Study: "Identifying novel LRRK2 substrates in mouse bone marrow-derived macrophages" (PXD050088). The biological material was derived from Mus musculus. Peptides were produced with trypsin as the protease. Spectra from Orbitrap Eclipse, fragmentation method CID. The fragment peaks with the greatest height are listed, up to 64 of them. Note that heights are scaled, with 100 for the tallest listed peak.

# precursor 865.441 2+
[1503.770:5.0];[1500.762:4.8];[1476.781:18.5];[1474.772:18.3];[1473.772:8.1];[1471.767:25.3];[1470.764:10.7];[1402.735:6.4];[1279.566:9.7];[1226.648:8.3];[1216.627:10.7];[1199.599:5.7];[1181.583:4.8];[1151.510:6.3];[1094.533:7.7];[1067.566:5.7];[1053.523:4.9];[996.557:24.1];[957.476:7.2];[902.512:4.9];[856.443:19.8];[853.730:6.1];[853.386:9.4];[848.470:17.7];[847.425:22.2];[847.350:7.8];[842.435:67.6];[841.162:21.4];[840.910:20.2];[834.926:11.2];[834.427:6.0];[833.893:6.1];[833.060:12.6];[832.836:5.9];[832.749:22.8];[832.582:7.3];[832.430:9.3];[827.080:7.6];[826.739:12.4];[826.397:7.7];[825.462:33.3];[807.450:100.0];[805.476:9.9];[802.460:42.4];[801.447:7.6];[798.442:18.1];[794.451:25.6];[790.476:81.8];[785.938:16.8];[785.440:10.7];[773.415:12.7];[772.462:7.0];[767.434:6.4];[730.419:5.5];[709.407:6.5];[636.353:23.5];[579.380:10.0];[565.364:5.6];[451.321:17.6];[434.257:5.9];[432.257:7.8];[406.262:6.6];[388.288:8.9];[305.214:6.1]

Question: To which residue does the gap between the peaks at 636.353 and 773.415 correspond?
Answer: Taking the difference yields 137.062, in agreement with histidine (H), residue mass 137.059.

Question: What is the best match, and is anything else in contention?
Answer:
1. [+304.2071]-TTEHS[+79.9663]PNQK[+304.2071] (prob. 99%)

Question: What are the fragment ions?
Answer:
790.476,y4
842.435,b5-H3PO4
996.557,y6-H3PO4
636.353,b3
856.443,prec-H2O^2
451.321,y1
773.415,b4
579.380,y2
1279.566,b8
1226.648,y8-H3PO4
1094.533,y6
957.476,y5
772.462,y4-H2O
406.262,b1
1151.510,b7
305.214,cleaved tag
1053.523,b7-H3PO4
1181.583,b8-H3PO4

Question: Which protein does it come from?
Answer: BMP-2-inducible protein kinase (Bmp2k, Q91Z96), residues 681 to 689.

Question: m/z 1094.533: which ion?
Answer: At m/z 1094.533 the ion is y6, which denotes the last 6 residues (HSPNQK), charge 1+.

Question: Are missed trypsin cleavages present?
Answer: No missed sites.

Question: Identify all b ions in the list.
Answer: b1, b3, b4, b7 and b8.